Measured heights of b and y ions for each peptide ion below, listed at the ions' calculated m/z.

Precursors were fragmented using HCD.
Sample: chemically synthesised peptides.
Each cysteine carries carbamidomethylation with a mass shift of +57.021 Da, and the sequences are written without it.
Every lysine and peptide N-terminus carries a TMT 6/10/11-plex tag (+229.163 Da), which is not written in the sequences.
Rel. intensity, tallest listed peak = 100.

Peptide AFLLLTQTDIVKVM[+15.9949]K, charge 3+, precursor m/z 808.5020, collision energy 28
301.2073 39 b1
376.2757 35 y1
448.2757 28 b2
490.3224 20 y4^2
523.3112 20 y2
539.8566 22 y5^2
561.3598 38 b3
596.3986 100 y6^2
622.3796 19 y3
653.9120 12 y7^2
674.4438 41 b4
704.4359 19 y8^2
768.4652 20 y9^2
818.9890 39 y10^2
875.5311 29 y11^2
888.5756 17 b6
901.5632 38 b12^2
932.0731 20 y12^2
951.0974 30 b13^2
979.6375 6 y4
988.6151 12 y13^2
1016.6342 4 b7
1024.6151 9 b14^2
1062.1493 13 y14^2
1078.7058 6 y5
1232.7089 25 b9

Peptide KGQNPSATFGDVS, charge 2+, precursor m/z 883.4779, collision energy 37
205.1183 6 y2
524.2351 1 y5
535.8216 100 b6^2
571.3401 75 b7^2
587.4281 18 b1
621.8640 57 b8^2
644.4496 6 b2
695.3982 8 b9^2
723.9089 9 b10^2
781.4224 55 b11^2
830.9566 2 b12^2
886.5511 36 b4
983.6038 2 b5
1070.6359 8 b6
1141.6730 7 b7
1242.7207 3 b8

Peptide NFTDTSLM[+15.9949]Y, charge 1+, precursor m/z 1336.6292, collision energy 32
329.1166 3 y2
344.2131 22 b1
491.2816 25 b2
592.3292 15 b3
707.3562 100 b4
808.4039 39 b5
895.4359 71 b6
1008.5200 52 b7
1155.5553 12 b8

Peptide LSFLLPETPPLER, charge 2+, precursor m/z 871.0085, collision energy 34
175.1190 39 y1
304.1616 3 y2
343.2543 53 b1
430.2863 32 b2
514.2984 3 y4
577.3547 37 b3
611.3511 29 y5
690.4388 74 b4
712.3988 30 y6
803.5228 100 b5
841.4414 3 y7
938.4942 86 y8
1029.6182 11 b7
1051.5782 19 y9
1130.6659 12 b8
1164.6624 10 y10
1311.7307 6 y11
1398.7627 11 y12
1566.8981 1 b12

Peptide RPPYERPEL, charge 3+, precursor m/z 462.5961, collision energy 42
132.1019 26 y1
193.6393 34 b1^2
242.1657 9 b2^2
261.1445 5 y2
290.6920 9 b3^2
372.2237 38 b4^2
386.2713 26 b1
436.7450 100 b5^2
452.2322 12 y7^2
500.7585 14 y8^2
514.2984 33 y4
563.3220 10 b7^2
643.3409 79 y5
806.4043 60 y6
872.4828 16 b5
903.4570 47 y7
1000.5098 34 y8

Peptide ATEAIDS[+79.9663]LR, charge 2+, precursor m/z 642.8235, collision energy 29
175.1190 76 y1
288.2030 100 y2
301.2073 21 b1
402.2550 11 b2
531.2976 33 b3
602.3347 39 b4
715.4188 31 b5
754.3495 6 y6
830.4457 36 b6

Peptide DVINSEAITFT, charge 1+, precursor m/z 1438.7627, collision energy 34
345.1971 41 b1
444.2656 62 b2
557.3496 47 b3
671.3926 41 b4
758.4246 25 b5
887.4672 82 b6
958.5043 100 b7
1071.5884 35 b8
1172.6360 14 b9
1319.7045 2 b10

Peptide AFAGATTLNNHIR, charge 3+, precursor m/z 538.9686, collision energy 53
175.1190 45 y1
213.1346 3 y3^2
288.2030 20 y2
301.2073 100 b1
425.2619 11 y3
448.2757 93 b2
519.3129 60 b3
539.3049 8 y4
576.3343 95 b4
647.3714 19 b5
653.3478 11 y5
748.4191 3 b6
766.4318 4 y6
867.4796 2 y7